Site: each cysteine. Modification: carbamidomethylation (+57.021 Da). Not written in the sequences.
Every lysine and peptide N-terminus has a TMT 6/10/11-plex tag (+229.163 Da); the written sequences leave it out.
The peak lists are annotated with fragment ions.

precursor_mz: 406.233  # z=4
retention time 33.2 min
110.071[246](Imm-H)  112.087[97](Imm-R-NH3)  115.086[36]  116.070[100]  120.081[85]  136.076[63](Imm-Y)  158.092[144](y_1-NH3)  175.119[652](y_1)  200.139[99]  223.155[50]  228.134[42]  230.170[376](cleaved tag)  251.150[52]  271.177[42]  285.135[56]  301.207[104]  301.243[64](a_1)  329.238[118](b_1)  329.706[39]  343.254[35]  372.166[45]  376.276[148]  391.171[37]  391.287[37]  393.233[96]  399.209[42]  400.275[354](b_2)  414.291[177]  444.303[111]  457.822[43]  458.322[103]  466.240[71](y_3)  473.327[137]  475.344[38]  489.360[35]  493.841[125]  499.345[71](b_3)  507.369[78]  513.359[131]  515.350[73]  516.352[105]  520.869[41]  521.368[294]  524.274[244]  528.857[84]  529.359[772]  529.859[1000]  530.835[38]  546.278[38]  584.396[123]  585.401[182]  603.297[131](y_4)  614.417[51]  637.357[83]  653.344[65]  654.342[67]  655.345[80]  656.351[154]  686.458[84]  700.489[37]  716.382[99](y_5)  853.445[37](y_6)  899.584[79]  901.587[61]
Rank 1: VAVNGVHLHYQR, probability 0.99
Modified residues: only the fixed ones; Chemical formula: C70[13C]4H117N22[15N]O18; Bonds covered: 8 of 11; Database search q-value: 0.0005; Measured neutral mass: 1620.903 Da; Order not fixed by the main ion series: N4-V6, Y10-Q11

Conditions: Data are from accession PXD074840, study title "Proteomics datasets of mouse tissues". The sample was taken from Mus musculus. Proteins were digested with trypsin. The mass spectrometer used was Orbitrap Exploris 240, with HCD as the fragmentation method.